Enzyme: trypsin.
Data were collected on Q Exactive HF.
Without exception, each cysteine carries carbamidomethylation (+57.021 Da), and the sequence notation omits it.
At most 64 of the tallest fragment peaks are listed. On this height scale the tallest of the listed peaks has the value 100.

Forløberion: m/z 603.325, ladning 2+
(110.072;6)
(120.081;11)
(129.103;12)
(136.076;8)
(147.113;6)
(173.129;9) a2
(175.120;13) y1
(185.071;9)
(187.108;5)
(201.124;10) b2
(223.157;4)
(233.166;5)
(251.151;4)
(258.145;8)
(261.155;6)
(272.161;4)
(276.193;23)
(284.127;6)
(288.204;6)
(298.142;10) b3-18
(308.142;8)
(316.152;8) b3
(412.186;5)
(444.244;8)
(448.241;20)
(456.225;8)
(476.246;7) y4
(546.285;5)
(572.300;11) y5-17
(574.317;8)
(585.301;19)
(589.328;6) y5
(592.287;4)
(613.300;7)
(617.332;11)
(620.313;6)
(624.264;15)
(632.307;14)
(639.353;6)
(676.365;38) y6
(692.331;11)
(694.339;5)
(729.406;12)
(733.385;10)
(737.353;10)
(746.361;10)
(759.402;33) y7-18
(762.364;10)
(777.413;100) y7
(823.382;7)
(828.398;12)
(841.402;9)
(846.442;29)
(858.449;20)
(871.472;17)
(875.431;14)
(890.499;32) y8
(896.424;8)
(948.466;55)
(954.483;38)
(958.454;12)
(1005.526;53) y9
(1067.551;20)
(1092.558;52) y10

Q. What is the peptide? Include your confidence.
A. LSDITSLTEAR (99%)

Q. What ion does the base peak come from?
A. m/z 777.413 is labelled y7, which refers to the last 7 residues (TSLTEAR), charge 1+.